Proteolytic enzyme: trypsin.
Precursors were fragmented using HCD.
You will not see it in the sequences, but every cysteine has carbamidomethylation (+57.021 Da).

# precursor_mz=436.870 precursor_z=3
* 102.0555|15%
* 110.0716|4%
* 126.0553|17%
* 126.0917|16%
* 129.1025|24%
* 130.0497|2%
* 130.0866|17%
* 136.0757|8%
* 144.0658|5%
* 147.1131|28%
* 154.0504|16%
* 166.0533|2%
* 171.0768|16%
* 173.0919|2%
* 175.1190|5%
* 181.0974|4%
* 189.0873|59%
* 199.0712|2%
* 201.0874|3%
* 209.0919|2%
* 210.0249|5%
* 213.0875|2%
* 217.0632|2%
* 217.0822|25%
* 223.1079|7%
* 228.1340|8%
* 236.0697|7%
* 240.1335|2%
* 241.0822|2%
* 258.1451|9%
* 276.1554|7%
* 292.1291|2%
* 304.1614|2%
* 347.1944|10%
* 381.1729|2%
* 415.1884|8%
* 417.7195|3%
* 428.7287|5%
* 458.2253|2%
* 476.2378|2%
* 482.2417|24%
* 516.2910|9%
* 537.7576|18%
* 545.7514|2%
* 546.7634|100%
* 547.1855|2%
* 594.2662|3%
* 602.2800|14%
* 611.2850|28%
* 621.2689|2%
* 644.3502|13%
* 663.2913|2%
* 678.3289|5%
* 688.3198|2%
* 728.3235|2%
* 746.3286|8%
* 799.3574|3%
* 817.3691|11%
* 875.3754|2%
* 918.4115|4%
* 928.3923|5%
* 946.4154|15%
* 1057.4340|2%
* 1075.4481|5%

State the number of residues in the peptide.
Peptide length = 11 residues.

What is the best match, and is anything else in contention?
SEEERTTEAEK
Confidence: confident

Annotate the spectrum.
102.0555 = Imm-E; 129.1025 = y1-H2O; 130.0866 = y1-NH3; 147.1131 = y1; 173.0919 = internal EA-CO; 189.0873 = a2; 199.0712 = b2-H2O; 201.0874 = internal EA; 217.0822 = b2; 258.1451 = y2-H2O; 276.1554 = y2; 347.1944 = y3; 417.7195 = y7^2; 458.2253 = y4-H2O; 476.2378 = y4; 482.2417 = y8^2; 537.7576 = y9-H2O^2; 546.7634 = y9^2; 602.2800 = y10-H2O^2; 611.2850 = y10^2; 678.3289 = y6

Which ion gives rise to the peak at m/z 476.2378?
m/z 476.2378, ion y4, the last 4 residues (EAEK), charge 1+.

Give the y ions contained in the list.
y1, y2, y3, y4, y6, y7, y8, y9 and y10.